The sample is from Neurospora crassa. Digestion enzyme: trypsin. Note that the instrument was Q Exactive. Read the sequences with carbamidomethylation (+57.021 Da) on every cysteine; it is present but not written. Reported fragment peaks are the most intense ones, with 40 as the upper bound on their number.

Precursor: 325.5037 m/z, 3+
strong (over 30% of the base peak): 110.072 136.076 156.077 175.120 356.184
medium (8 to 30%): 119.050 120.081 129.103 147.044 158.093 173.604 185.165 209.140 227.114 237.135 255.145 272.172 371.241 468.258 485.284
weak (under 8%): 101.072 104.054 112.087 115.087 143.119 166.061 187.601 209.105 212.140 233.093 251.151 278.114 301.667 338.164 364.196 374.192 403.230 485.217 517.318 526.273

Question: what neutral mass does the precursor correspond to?
M = (m/z − 1.00728) × 3 = 973.489 Da.

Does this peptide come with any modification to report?
No, none to report.

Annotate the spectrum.
110.072	immonium H
356.184	b3-H2O
156.077	y1
237.135	b2
120.081	immonium F
209.140	a2
227.114	y2
209.105	y2-H2O
485.217	y4-NH3
101.072	immonium Q
374.192	b3
187.601	b3^2

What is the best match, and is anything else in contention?
HVHVQFAH - high

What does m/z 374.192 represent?
The peak at m/z 374.192 comes from b3, that is, the first 3 residues (HVH), charge 1+.

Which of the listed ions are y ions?
y1 and y2.

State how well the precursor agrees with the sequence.
Calculated m/z: 325.5034; error: +1.1 ppm.

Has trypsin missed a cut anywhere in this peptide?
No site was missed.